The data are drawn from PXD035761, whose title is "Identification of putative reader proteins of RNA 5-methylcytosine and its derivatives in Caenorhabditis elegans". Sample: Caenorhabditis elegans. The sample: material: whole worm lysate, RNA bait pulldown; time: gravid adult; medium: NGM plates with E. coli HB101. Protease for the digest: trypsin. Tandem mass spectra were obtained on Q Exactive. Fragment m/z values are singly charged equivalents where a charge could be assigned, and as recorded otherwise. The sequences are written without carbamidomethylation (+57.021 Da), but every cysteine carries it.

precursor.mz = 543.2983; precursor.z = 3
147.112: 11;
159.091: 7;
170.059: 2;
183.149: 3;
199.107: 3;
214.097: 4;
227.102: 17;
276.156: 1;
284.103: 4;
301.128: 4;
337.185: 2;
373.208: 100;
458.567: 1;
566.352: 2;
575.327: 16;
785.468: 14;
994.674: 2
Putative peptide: KHREYSLELVPEK
Probability: 0.90
Close rivals: none close
Calculated monoisotopic mass: 1626.8730 Da
Precursor mass error: +0.1 ppm
Intensity explained: 69%
Backbone bonds with an ion: 3 of 12
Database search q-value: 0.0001
Protein: V-type proton ATPase 116 kDa subunit a 4 (vha-7, B2MZD0)
Protein positions: 810-822
Protein's organism: Caenorhabditis elegans
Order not fixed by the main ion series: K1-V10
Assignments:
- y1, 147.112
- y2, 276.156
- y3, 373.208
- int PE-CO, 199.107
- int PE, 227.102